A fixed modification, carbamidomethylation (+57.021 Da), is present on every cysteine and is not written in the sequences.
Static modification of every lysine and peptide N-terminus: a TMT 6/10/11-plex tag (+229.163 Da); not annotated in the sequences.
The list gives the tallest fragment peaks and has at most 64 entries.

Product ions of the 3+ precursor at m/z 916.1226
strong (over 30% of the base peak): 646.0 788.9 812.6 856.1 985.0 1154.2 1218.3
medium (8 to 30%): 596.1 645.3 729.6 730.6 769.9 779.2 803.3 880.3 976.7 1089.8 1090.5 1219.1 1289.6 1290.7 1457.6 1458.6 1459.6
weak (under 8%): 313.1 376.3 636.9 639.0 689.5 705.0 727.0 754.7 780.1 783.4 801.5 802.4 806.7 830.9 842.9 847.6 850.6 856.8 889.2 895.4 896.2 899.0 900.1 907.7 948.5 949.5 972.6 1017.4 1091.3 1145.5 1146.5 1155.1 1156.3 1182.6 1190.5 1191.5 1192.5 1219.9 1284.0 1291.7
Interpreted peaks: 313.1: y2; 596.1: y10^2 or b8^2; 645.3: b9^2; 729.6: y13^2; 769.9: b12-18^2 or y14-18^2; 783.4: b5-18; 801.5: b5; 842.9: y15^2; 847.6: b13^2; 900.1: y16^2; 948.5: b6; 1089.8: b17^2; 1289.6: b9; 1457.6: y13
Likeliest peptide: LTEDLFNQVPGIHCNPLQGAMY, 0.90
Calculated mass: 2745.3457 Da | Precursor mass error: +0.1 ppm | Observed mass: 2745.346 Da | Cleavage: one end was not made by the enzyme | Stretches of unproven order: L1-L5, Q8-V9, P10-H13, C14-L17, Q18-A20, M21-Y22

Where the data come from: Sample: Homo sapiens. Protein digestion was performed with trypsin. Setup: Orbitrap Fusion Lumos, CID. Fragment m/z values are accurate only to about 0.5.